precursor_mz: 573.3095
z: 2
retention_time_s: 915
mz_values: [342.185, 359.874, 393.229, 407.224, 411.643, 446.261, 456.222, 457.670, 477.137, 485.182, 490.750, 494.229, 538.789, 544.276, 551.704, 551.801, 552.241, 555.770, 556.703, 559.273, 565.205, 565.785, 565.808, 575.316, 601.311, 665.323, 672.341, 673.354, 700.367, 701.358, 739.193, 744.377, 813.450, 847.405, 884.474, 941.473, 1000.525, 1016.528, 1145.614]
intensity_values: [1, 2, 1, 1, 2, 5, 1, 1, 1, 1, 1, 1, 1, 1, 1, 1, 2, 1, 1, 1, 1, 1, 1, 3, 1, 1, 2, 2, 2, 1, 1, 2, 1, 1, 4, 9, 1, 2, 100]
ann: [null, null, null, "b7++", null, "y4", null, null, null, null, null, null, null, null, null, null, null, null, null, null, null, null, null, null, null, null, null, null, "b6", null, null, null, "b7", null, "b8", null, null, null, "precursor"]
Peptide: ARLETEIADK (0.90)
Chemical formula: C48H84N14O18; Theoretical neutral mass: 1144.6088 Da; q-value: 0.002; Species: Caulobacter vibrioides

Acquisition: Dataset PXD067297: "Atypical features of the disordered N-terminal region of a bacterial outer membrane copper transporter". Biological source: Caulobacter vibrioides NA1000. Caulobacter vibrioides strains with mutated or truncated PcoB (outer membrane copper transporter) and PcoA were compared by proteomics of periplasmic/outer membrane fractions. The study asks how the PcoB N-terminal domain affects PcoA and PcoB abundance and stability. Sample conditions: strain: NA1000; medium: PYE. The sample was digested using trypsin. Instrument: timsTOF Pro.